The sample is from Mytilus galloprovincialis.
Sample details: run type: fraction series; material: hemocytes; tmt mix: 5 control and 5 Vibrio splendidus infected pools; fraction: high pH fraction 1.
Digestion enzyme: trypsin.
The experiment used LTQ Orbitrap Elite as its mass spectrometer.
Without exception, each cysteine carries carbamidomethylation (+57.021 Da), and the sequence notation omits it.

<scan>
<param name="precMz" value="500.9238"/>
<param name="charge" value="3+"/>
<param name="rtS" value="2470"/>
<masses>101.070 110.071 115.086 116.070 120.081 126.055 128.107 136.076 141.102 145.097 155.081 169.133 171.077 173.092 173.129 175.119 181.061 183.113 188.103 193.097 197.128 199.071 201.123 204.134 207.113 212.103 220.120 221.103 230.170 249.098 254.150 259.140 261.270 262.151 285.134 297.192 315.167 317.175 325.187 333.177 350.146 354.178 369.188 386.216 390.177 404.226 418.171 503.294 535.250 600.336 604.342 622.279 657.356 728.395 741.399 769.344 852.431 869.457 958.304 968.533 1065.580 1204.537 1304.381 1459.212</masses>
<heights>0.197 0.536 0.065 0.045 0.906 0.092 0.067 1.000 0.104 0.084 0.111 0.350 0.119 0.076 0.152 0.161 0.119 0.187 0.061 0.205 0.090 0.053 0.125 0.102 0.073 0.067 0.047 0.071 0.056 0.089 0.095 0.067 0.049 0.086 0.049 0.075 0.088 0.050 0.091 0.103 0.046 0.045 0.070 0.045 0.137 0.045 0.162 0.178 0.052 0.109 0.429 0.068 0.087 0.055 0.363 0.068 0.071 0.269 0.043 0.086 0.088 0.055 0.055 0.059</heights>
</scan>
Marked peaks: y1 at 175.119, y3 at 404.226, y4 at 503.294, y5 at 604.342, y6 at 741.399, y7 at 869.457, y8 at 968.533, y9 at 1065.580, y2-NH3 at 259.140, y3-H2O at 386.216, y7-NH3 at 852.431, b2-NH3 at 199.071, b4-H2O at 418.171, a1 at 101.070, a2 at 188.103, internal PV-CO at 169.133, internal TV-CO at 173.129, internal TV-H2O at 183.113, internal PV at 197.128, internal TV at 201.123, internal PVQ at 325.187, Imm-H at 110.071, Imm-Y at 136.076
Best match: QSGYPVQHTVQTR (0.99)
Modified residues: none
Precursor mass error: +1.0 ppm
Share of listed intensity explained: 54%
Cleavages seen: 8 of 12
Source protein: Uncharacterized protein (MGAL_10B060904, A0A8B6ECQ5)
Protein positions: 340-352
Residues whose order the peaks leave open: Q1-Y4, Q11-T12